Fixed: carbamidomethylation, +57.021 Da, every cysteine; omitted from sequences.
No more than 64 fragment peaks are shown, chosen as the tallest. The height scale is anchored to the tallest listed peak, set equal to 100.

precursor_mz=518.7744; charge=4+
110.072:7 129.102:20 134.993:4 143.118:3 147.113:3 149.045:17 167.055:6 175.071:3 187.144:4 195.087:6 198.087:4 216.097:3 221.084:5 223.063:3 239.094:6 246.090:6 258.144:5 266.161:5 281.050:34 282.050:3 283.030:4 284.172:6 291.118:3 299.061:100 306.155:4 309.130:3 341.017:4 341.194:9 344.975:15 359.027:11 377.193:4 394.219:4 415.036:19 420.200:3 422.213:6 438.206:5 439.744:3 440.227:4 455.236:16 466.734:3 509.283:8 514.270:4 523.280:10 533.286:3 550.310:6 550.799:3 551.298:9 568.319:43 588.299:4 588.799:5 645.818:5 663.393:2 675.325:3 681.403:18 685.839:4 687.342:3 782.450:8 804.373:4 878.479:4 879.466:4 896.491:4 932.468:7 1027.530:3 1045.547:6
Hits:
  IKKEDSSSGLMNTLLNGHK [almost certain]
Elemental formula: C87H150N26O30S; Mass error: -2.3 ppm; Order not fixed by the main ion series: I1-G9
Fragment assignments: {"110.07": "immonium H", "129.10": "y1-H2O", "147.11": "y1", "258.14": "internal SGL", "266.16": "y2-H2O", "284.17": "y2", "309.13": "internal NGH", "341.19": "y3", "422.21": "internal LNGH", "438.21": "y4-NH3", "439.74": "y8-H2O++", "455.24": "y4", "466.73": "b9++", "514.27": "y9++", "523.28": "b10++", "551.30": "y5-NH3", "568.32": "y5", "588.80": "b11++", "645.82": "b12++", "681.40": "y6", "687.34": "b13-H2O++", "782.45": "y7", "878.48": "y8-H2O", "879.47": "y8-NH3", "896.49": "y8", "932.47": "b9", "1027.53": "y9", "1045.55": "b10"}

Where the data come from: Derived from Homo sapiens. The proteins were cleaved with trypsin. Fragmentation was done with HCD.